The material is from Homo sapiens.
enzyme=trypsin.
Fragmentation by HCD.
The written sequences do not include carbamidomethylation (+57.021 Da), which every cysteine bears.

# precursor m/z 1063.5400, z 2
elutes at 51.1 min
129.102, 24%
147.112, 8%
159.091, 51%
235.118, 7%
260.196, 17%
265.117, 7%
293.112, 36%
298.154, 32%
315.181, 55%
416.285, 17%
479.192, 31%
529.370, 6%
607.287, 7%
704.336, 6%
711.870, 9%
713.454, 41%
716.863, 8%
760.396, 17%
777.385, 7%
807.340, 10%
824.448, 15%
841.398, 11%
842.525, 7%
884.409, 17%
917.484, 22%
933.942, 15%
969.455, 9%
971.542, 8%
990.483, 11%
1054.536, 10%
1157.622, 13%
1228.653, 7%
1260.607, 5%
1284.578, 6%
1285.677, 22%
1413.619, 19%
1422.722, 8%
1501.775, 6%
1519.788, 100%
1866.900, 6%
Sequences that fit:
- YEWKPHGAWEEPSLGVLK, 0.99
Chemical formula: C101H144N24O27
Precursor error: +1.0 ppm
Matched intensity: 88%
Bond coverage: 15 of 17
Protein's organism: Homo sapiens
Precursor neutral mass: 2125.065 Da
Residues whose order the peaks leave open: Y1-E2, P12-S13
Fragment ions: y1-H2O (129.10); y1 (147.11); immonium W (159.09); int PH (235.12); y2 (260.20); a2 (265.12); b2 (293.11); int WK (315.18); y4 (416.29); b3 (479.19); y5 (529.37); b4 (607.29); b5 (704.34); y13++ (711.87); y7 (713.45); y14++ (760.40); y15++ (824.45); b6 (841.40); b15++ (884.41); y16++ (917.48); b16++ (933.94); b8 (969.46); y9 (971.54); b17++ (990.48); precursor-H2O++ (1054.54); y10 (1157.62); y11 (1228.65); b10 (1284.58); y12 (1285.68); b11 (1413.62); y14-H2O (1501.78); y14 (1519.79)